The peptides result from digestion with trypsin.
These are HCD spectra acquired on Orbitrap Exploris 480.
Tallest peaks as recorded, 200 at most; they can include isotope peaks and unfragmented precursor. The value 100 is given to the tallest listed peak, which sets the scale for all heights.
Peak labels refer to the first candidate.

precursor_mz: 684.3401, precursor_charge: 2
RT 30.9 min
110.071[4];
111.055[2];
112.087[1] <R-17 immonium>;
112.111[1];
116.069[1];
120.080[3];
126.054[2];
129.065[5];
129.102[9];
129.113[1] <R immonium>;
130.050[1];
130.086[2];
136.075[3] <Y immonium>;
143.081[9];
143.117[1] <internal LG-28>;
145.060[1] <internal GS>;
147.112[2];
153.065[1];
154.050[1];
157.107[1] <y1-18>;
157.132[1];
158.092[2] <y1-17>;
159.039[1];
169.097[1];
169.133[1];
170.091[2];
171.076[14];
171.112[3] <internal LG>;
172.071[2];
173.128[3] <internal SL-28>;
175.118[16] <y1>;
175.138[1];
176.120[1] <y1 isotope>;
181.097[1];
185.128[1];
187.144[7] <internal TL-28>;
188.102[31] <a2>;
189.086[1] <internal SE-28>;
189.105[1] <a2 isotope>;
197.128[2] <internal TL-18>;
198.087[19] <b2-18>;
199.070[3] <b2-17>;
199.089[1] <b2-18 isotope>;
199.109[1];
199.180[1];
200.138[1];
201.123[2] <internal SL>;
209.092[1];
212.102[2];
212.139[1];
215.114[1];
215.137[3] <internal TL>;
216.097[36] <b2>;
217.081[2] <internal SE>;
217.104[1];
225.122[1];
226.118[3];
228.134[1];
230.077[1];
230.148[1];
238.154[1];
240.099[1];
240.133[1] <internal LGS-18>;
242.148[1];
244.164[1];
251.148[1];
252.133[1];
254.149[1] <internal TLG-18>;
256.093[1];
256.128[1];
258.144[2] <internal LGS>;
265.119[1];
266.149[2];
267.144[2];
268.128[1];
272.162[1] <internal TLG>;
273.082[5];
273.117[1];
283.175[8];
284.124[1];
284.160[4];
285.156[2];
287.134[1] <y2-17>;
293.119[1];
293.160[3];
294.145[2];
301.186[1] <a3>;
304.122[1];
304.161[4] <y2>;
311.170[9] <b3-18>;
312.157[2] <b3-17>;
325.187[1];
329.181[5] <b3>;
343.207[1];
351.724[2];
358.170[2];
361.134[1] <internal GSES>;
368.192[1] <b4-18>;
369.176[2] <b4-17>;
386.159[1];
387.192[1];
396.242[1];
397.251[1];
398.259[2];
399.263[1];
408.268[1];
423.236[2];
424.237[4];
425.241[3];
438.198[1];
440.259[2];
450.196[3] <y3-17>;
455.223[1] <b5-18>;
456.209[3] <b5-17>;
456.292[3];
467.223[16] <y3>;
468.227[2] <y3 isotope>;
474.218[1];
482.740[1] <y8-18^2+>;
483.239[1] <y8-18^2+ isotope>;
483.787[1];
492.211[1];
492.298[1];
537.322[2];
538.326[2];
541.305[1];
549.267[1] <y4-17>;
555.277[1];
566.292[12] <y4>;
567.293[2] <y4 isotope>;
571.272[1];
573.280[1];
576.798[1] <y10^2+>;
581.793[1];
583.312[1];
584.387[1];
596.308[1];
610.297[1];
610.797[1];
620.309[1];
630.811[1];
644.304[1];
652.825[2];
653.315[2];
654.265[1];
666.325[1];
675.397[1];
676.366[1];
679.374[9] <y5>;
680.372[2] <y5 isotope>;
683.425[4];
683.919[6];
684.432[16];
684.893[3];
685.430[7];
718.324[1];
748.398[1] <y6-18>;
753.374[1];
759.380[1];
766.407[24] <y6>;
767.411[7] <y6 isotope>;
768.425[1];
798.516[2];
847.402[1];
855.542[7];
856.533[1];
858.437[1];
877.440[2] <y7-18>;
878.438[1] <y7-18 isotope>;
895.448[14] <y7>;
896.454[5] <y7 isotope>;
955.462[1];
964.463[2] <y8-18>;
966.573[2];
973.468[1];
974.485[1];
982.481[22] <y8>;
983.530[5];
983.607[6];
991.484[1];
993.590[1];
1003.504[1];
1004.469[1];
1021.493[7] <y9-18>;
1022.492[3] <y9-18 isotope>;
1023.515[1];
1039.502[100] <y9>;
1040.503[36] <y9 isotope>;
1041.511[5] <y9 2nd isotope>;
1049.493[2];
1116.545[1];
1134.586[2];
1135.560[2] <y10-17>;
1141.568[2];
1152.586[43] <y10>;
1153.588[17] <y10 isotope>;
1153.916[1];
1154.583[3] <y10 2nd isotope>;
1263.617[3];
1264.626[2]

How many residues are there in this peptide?
The peptide is 12 residues long.

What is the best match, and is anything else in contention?
NTLGSESLVYER
Chance of being right: 0.99

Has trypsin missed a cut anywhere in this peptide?
None were missed.

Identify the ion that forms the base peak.
Peak at m/z 1039.502, assigned y9: the last 9 residues (GSESLVYER), charge 1+.

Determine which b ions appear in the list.
b2 and b3.